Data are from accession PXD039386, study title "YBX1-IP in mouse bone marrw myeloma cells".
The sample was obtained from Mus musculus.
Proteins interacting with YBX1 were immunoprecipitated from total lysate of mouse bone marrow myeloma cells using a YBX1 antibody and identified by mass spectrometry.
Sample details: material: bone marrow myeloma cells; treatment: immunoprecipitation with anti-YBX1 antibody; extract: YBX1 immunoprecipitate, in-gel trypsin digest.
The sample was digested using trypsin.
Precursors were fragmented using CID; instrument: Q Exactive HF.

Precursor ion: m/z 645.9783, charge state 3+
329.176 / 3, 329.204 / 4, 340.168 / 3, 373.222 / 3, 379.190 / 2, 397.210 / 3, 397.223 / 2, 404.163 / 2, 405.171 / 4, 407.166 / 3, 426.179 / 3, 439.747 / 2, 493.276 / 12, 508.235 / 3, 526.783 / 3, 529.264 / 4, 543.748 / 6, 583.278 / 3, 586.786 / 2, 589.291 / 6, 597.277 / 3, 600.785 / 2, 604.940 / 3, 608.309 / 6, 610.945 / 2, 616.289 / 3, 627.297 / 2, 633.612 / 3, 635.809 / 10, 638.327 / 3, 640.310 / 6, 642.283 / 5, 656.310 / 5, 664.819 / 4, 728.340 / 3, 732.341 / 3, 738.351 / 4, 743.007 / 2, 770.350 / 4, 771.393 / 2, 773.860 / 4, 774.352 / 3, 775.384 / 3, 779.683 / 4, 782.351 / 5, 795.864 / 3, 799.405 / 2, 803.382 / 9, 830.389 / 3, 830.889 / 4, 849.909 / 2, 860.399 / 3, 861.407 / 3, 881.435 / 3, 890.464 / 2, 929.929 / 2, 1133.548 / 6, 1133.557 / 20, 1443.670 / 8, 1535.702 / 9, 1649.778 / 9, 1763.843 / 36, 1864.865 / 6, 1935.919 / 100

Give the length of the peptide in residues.
Length: 17 residues.

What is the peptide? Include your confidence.
ATNIEHHPGELEDFQAK [very strong, 99%]

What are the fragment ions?
329.176,y3-17
397.210,int. PGEL
493.276,y4
529.264,b5
543.748,b10^2
608.309,y5
627.297,y11-17^2
635.809,y11^2
640.310,precursor-17^3
656.310,b12-17^2
664.819,b12^2
775.384,a7
795.864,b14^2
803.382,b7
1133.548,y10
1443.670,b13
1649.778,y14
1763.843,y15
1864.865,y16
1935.919,precursor

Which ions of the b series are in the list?
b5, b7, b10, b12, b13 and b14.

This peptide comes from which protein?
Myosin phosphatase Rho-interacting protein (Mprip, Q5SWZ5), residues 1295 to 1311.

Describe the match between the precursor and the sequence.
Computed m/z 645.9780, giving +0.4 ppm error.

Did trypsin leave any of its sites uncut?
None were missed.